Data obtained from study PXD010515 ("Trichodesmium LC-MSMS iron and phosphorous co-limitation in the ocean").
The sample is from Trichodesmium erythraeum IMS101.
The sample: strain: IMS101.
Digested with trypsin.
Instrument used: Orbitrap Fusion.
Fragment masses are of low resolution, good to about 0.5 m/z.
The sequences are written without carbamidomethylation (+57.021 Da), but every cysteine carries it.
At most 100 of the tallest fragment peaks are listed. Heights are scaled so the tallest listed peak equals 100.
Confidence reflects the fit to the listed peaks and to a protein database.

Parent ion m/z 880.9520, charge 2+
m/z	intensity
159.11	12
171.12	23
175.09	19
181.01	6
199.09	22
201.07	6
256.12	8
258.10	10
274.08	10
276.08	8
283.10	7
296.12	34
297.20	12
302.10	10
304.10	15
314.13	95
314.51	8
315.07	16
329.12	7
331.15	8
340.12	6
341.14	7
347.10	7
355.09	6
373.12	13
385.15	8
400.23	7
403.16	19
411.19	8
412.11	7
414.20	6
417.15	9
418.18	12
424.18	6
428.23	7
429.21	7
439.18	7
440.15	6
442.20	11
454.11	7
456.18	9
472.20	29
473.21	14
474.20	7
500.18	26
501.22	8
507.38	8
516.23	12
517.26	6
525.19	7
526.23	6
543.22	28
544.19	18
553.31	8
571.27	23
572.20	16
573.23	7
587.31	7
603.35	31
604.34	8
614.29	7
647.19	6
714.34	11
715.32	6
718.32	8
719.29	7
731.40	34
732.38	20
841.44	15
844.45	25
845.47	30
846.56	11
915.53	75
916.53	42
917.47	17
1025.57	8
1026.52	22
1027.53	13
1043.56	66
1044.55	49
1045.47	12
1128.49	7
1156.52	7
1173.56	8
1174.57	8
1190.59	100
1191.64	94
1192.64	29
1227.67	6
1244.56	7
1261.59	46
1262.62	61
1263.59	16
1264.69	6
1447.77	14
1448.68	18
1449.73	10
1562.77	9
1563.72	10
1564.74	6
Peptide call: PTDWAFQALQSLVER (prob. 99%)
Formula: C80H121N21O24
Calculated mass: 1759.8893 Da
Precursor mass error: +0.1 ppm
Matched intensity: 64%
Bond coverage: 13 of 14
Observed mass: 1759.889 Da
Peptide ends: one end was not made by the enzyme
Fragment matches:
159.11,W immonium
171.12,a2
175.09,y1
181.01,b2-H2O
199.09,b2
296.12,b3-H2O
304.10,y2
314.13,b3
385.15,y3-H2O
403.16,y3
472.20,a4
500.18,b4
501.22,b4 iso1
516.23,y4
543.22,a5
553.31,b5-H2O
571.27,b5
603.35,y5
604.34,y5 iso1
714.34,y6-NH3
715.32,y6-NH3 iso1
718.32,b6
731.40,y6
732.38,y6 iso1
844.45,y7
915.53,y8
916.53,y8 iso1
1025.57,y9-H2O
1026.52,y9-NH3
1027.53,y9-NH3 iso1
1043.56,y9
1044.55,y9 iso1
1173.56,y10-NH3
1190.59,y10
1191.64,y10 iso1
1227.67,b11-H2O
1244.56,y11-NH3
1261.59,y11
1447.77,y12
1562.77,y13
1563.72,y13 iso1